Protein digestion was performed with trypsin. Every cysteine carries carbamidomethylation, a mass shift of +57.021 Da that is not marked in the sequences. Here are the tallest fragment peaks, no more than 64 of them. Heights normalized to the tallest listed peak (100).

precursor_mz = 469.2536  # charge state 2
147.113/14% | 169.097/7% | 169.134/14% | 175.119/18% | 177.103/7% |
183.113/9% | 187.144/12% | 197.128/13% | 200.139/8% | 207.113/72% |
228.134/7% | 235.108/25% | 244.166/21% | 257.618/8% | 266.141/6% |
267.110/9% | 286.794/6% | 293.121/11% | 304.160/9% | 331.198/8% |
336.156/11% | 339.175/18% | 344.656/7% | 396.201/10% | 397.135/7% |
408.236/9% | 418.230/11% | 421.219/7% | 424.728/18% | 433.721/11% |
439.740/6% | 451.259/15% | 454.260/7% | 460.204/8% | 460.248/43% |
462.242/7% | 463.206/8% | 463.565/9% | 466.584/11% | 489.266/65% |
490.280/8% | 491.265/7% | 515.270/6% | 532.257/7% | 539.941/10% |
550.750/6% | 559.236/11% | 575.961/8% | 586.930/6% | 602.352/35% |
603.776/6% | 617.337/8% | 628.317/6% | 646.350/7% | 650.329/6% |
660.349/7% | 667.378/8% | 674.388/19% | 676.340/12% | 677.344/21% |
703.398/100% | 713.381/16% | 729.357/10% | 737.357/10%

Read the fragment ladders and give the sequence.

The precursor sits at m/z 469.2536 with charge 2+, so the neutral mass is 936.493 Da.

y series (read from the C-terminus; start 19.018, water plus a proton):
y1 147.113: +128.095 = K
y2 244.166: +97.053 = P
y3 331.198: +87.032 = S
y4 418.230: +87.032 = S
y5 489.266: +71.036 = A
y6 602.352: +113.086 = L/I
y7 703.398: +101.046 = T
The last y ion falls 234.10 short of MH+, which corresponds to a gap that fits A + Y, or F + S, or H + P (order open)

The b ions, taken from the N-terminus, build up from a proton (1.007):
b2 235.108: +234.101 = a gap that fits A + Y, or F + S, or H + P (order open)
b3 336.156: +101.048 = T

That gives [234.101 Da]TLASSPK; these steps do not settle the rest. Mass does not tell L from I, so L stands for either.

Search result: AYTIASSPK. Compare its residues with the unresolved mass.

- AY: calculated 234.100, observed 234.101
The whole peptide comes to 936.492 Da, against 936.493 measured.

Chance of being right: 0.99
Interpreted peaks: y1 = 147.113 | a2 = 207.113 | b2 = 235.108 | y2 = 244.166 | y3 = 331.198 | b3 = 336.156 | y4 = 418.230 | y8-H2O++ = 424.728 | prec-H2O++ = 460.248 | y5 = 489.266 | y6 = 602.352 | y7 = 703.398